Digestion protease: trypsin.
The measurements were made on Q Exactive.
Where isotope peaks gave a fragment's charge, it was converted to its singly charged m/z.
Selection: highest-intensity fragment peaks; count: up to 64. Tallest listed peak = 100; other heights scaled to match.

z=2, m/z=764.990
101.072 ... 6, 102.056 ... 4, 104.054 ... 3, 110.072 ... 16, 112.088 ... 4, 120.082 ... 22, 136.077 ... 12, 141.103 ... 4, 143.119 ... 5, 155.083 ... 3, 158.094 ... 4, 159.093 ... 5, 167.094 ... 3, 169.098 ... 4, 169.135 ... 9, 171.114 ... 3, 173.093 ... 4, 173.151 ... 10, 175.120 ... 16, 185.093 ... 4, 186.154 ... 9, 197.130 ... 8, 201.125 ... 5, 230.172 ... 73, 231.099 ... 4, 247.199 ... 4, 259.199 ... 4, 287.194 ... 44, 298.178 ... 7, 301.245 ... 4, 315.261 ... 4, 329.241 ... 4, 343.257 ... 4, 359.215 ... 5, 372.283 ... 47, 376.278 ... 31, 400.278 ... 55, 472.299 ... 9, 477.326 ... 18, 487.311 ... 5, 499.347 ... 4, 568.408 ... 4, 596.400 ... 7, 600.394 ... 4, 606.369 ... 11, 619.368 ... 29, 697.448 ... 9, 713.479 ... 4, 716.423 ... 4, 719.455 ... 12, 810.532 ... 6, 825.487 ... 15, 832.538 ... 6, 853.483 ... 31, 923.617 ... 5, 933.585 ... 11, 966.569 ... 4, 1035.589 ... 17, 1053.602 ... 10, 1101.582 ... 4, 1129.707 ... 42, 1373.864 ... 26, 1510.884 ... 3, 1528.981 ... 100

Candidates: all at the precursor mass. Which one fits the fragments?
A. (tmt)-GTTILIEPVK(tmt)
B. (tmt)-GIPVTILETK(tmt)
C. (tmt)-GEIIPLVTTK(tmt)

B, namely (tmt)-GIPVTILETK(tmt). Totals of matched b and y ions: 2 for A, 13 for B and 3 for C.

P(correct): 99%
Fragment ions:
y1: 376.28
y2: 477.33
y3: 606.37
y4: 719.46
y5: 832.54
y6: 933.59
y8: 1129.71
b1: 287.19
b2: 400.28
b4: 596.40
b5: 697.45
b6: 810.53
b7: 923.62
a1: 259.20
a2: 372.28
a4: 568.41
parent: 1528.98
internal PVT: 298.18
imm(E): 102.06
whole tag: 230.17